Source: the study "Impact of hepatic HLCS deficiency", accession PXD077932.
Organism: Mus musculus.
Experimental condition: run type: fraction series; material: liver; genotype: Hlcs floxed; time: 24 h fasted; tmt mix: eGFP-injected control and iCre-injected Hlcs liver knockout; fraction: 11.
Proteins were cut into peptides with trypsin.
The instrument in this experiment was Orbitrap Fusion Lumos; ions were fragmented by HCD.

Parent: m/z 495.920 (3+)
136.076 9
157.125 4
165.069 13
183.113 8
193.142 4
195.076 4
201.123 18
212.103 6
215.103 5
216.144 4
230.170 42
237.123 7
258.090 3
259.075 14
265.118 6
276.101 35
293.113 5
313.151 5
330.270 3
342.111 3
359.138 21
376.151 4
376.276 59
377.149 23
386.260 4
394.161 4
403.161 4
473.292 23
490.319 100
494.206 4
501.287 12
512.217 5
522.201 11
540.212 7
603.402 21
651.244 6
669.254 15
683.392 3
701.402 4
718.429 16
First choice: M(ox)QTYEVDLNK(tmt) 0.99
PTMs: oxidation on M1 and a TMT 6/10/11-plex tag on K10
Elemental formula: C61[13C]4H105N14[15N]O22S
Calculated mass: 1484.7384 Da
Matched intensity: 84%
Backbone bonds with an ion: 8 of 9
Species: Mus musculus
Neutral mass: 1484.738 Da
Stretches of unproven order: M1-Q2
Labelled peaks:
136.076 9 imm Y
157.125 4 none
165.069 13 none
183.113 8 none
193.142 4 none
195.076 4 none
201.123 18 none
212.103 6 b2-CH4SO
215.103 5 internal-VD
216.144 4 none
230.170 42 tag ion
237.123 7 internal-TY-CO
258.090 3 b2-H2O
259.075 14 b2-NH3
265.118 6 internal-TY
276.101 35 b2
293.113 5 internal-YE
313.151 5 b3-CH4SO
330.270 3 none
342.111 3 none
359.138 21 b3-H2O
376.151 4 internal-TYE-H2O
376.276 59 y1
377.149 23 b3
386.260 4 none
394.161 4 internal-TYE
403.161 4 none
473.292 23 y2-NH3
490.319 100 y2
494.206 4 none
501.287 12 none
512.217 5 a4
522.201 11 b4-H2O
540.212 7 b4
603.402 21 y3
651.244 6 b5-H2O
669.254 15 b5
683.392 3 none
701.402 4 y4-NH3
718.429 16 y4